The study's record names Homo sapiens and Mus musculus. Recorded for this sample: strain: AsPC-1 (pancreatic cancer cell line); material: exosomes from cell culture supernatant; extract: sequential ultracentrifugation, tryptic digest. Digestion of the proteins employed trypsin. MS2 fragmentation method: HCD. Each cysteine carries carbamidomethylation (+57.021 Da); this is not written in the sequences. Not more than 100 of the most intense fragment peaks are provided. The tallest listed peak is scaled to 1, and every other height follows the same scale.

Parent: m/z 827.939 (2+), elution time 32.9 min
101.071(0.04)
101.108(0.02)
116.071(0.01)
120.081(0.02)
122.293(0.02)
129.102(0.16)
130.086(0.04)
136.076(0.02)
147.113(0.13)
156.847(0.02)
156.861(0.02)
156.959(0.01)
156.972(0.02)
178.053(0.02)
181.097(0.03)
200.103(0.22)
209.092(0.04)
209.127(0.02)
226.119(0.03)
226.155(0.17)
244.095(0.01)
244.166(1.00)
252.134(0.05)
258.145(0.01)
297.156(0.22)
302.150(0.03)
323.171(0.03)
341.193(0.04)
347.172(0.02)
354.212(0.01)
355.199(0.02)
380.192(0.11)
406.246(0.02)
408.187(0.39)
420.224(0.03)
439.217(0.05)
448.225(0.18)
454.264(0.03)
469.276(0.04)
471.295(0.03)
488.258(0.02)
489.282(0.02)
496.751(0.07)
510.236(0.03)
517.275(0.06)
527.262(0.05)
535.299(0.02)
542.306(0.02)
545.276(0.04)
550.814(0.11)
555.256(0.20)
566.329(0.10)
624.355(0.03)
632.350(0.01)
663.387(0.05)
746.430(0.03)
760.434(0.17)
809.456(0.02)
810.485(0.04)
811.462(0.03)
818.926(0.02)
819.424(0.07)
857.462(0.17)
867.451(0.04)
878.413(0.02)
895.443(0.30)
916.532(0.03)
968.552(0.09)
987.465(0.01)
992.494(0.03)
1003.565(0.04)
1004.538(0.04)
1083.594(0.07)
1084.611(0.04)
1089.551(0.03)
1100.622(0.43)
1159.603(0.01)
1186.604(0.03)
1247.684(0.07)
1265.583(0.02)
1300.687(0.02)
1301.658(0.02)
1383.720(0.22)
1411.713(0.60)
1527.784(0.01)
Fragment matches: y1+ at 147.113, y2+ at 244.166, y4+ at 469.276, y5+ at 566.329, y6+ at 663.387, y7+ at 760.434, y8+ at 916.532, y9+ at 1003.565, y10+ at 1100.622, y10++ at 550.814, y11+ at 1247.684, y11++ at 624.355, b2+ at 209.092, b4+ at 408.187, b5+ at 555.256, b8+ at 895.443, b8++ at 448.225, b9+ at 992.494, b9++ at 496.751, b10+ at 1089.551, b10++ at 545.276, b11+ at 1186.604, b13+ at 1411.713, y1-H2O+ at 129.102, y1-NH3+ at 130.086, y2-H2O+ at 226.155, y3-H2O+ at 354.212, y3-NH3+ at 355.199, y10-NH3+ at 1083.594, y10-NH3++ at 542.306, b8-NH3+ at 878.413, b8-H2O++ at 439.217, a2+ at 181.097, a3+ at 252.134, a4+ at 380.192, a5+ at 527.262, a8+ at 867.451, a13+ at 1383.720, precursor-H2O++ at 818.926, precursor-NH3++ at 819.424, int(AQ) at 200.103, int(PQ) at 226.119, int(PAQ) at 297.156, int(PPQ) at 323.171, int(PSR) at 341.193, int(AQF) at 347.172, int(PPPQ) at 420.224, int(FPSR) at 488.258, int(PPPPQ) at 517.275, int(PSRPP) at 535.299, int(PSRPPP) at 632.350, imm Q at 101.071, imm K at 101.108, imm F at 120.081
Proposed peptides:
1. [Gln->pyro-Glu]-QPAQFPSRPPPPQPK	99%
Molecular formula: C77H115N21O20 | Monoisotopic mass: 1653.8627 Da | Bond coverage: 11 of 14 | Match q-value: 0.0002 | Source protein: Disintegrin and metalloproteinase domain-containing protein 9 (Adam9, Q61072) | Observed mass: 1653.863 Da